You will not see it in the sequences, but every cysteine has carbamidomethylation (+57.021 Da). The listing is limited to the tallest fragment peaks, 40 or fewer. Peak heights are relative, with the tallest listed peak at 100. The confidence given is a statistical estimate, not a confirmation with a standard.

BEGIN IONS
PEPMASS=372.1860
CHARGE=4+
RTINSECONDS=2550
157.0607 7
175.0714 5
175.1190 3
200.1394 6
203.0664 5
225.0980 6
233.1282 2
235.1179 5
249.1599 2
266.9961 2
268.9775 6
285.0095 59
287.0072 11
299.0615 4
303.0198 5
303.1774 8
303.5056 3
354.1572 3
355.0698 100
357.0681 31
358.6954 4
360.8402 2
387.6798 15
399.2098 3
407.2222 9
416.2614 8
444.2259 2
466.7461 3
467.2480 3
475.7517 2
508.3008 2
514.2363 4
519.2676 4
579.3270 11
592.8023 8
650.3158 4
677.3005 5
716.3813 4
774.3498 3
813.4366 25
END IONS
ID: VSDFSHPHYLAGR 99%
Species: Homo sapiens; Neutral mass: 1484.715 Da; Stretches of unproven order: V1-S2, A11-G12
Assignments:
175.12	y1
303.18	y3
416.26	y4
579.33	y5
716.38	y6
358.70	y6^2
813.44	y7
407.22	y7^2
475.75	y8^2
519.27	y9^2
592.80	y10^2
650.32	y11^2

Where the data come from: The analysed material came from Homo sapiens. Sample details: strain: NB4; material: cells; medium: RPMI-1640; method: label-free nanoLC-MS/MS, Q Exactive, Top10 HCD. Fragmentation used: HCD.